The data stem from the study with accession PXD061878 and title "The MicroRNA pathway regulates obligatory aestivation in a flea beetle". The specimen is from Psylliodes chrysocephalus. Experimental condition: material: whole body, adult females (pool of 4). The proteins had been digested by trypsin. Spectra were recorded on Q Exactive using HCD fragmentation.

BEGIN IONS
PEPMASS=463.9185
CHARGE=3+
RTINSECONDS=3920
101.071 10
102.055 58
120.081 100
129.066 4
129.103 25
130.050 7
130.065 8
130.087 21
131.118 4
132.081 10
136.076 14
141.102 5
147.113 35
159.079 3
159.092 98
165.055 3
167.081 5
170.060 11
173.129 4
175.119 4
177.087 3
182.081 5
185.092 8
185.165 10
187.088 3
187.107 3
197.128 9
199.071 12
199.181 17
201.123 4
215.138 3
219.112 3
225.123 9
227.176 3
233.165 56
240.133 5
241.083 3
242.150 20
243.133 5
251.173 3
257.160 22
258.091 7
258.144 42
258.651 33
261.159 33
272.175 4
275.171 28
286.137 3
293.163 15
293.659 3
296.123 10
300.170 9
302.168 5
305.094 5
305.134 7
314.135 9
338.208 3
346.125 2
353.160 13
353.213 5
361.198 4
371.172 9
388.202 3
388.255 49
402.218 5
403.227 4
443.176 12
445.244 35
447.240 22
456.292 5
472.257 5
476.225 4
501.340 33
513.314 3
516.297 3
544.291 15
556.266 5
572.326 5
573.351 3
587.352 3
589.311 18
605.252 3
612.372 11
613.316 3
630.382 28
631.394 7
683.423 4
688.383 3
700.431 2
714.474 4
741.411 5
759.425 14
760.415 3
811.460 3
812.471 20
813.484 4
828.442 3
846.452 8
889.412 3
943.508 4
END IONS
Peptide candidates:
- FLWPSEELLQK: very high
PTMs: none | Molecular formula: C67H100N14O18 | Calculated monoisotopic mass: 1388.7340 Da | Precursor mass error: -0.2 ppm | Backbone bonds with an ion: 9 of 10 | Protein: Nucleoside diphosphate kinase (PSYICH_LOCUS7384, A0A9P0CVI2) | Location: 99-109 | Species: Psylliodes chrysocephalus | Neutral mass: 1388.734 Da | Order not fixed by the main ion series: F1-L2
Peak assignments:
- imm Q, 101.071
- imm E, 102.055
- imm F, 120.081
- y1-H2O+, 129.103
- y1-NH3+, 130.087
- y1+, 147.113
- imm W, 159.092
- int(PS-H2O), 167.081
- int(PS), 185.092
- int(LL-CO), 199.181
- int(EL-CO), 215.138
- int(EL-H2O), 225.123
- int(LL), 227.176
- a2+, 233.165
- int(LQ), 242.150
- int(EL), 243.133
- y4++, 251.173
- y2-H2O+, 257.160
- y2-NH3+, 258.144
- b2+, 261.159
- int(LW-CO), 272.175
- y2+, 275.171
- int(PSE-H2O), 296.123
- int(LW), 300.170
- int(PSE), 314.135
- int(SEE), 346.125
- int(WPS-H2O), 353.160
- int(WPS), 371.172
- y3+, 388.255
- int(PSEE), 443.176
- b3+, 447.240
- y8++, 472.257
- y4+, 501.340
- a4+, 516.297
- b4+, 544.291
- y5-H2O+, 612.372
- b5-H2O+, 613.316
- y5+, 630.382
- y6-H2O+, 741.411
- y6+, 759.425
- y7-H2O+, 828.442
- y7+, 846.452
- b7+, 889.412
- y8+, 943.508